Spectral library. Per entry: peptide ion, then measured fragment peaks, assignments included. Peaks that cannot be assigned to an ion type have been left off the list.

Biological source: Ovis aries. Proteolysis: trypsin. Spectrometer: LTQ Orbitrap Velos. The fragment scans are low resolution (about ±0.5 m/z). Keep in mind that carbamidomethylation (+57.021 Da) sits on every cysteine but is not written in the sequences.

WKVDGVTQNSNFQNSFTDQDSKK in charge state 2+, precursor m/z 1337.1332
529.3	51	b4
685.4	44	b6
720.4	33	y6
821.6	45	y7
1055.6	100	y9
1169.8	43	y10
1298.0	44	y11
1444.9	39	y12
1504.8	58	b13
1619.1	34	b14
1645.9	88	y14
1647.0	66	y14 iso1
1706.1	51	b15
1760.0	88	y15
1760.9	62	y15 iso1
1853.0	29	b16
1937.1	29	b17-17
1989.2	54	y17
1990.1	58	y17 iso1
How sure: 99%

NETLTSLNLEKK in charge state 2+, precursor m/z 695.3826
216.0	9	a2
226.0	16	b2-18
244.1	24	b2
275.2	27	y2
327.1	52	b3-18
345.3	22	b3
440.2	16	b4-18
517.5	16	y4
574.0	24	y10^2
631.5	30	y5
744.6	23	y6
831.6	66	y7
832.7	16	y7 iso1
932.6	100	y8
933.7	44	y8 iso1
1045.8	22	y9
1046.7	17	y9 iso1
1146.7	56	y10
1147.8	14	y10 iso1
How sure: 99%